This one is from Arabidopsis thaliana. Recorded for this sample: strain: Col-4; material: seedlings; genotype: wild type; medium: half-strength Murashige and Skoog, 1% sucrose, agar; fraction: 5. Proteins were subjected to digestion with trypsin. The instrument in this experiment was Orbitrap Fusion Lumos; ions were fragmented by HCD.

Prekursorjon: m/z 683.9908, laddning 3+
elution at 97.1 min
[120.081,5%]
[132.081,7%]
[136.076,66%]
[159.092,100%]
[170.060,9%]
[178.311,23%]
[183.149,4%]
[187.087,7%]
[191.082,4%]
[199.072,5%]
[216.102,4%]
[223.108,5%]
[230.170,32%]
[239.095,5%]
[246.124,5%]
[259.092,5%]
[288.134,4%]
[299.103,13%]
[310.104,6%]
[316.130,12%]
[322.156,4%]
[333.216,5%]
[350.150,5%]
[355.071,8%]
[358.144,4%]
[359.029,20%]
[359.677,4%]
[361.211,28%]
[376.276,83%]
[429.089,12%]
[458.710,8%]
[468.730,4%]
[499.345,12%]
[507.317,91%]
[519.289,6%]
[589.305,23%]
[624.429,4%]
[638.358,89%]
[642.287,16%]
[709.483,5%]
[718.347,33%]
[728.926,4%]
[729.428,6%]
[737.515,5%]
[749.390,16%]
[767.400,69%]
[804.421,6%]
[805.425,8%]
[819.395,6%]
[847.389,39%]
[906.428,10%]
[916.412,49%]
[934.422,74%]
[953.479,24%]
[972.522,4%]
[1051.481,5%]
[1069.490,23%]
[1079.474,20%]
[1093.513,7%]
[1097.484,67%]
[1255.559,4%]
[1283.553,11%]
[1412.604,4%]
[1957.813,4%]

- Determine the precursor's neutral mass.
  2048.951 Da, obtained as 3 × (m/z − 1.00728).

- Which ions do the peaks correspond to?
  376.276 [y1 +K[+229.1629]], 507.317 [y2 +M], 638.358 [y3 +M], 767.400 [y4 +E], 953.479 [y5 +W], 361.211 [b1 +[+229.1629]-M], 589.305 [b3 +PM], 718.347 [b4 +E], 847.389 [b5 +E], 934.422 [b6 +S], 1097.484 [b7 +Y], 1412.604 [b9 +WE], 749.390 [y4-H2O], 468.730 [y5-NH3++], 916.412 [b6-H2O], 1079.474 [b7-H2O], 333.216 [a1], 819.395 [a5], 906.428 [a6], 1069.490 [a7], 259.092 [int(EE)], 288.134 [int(WE-CO)], 316.130 [int(WE)], 322.156 [int(YW-CO)], 350.150 [int(YW)], 358.144 [int(PME)], 136.076 [immonium Y], 159.092 [immonium W], 230.170 [tag ion]

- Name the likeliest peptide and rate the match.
  [+229.1629]-MPMEESYWEMMK[+229.1629]
Certainty: 99%
Other candidates: none

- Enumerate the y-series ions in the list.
  y1, y2, y3, y4 and y5.

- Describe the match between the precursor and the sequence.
  Error +1.0 ppm vs. calculated m/z 683.9901.

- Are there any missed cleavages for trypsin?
  Zero.

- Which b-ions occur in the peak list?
  b1, b3, b4, b5, b6, b7 and b9.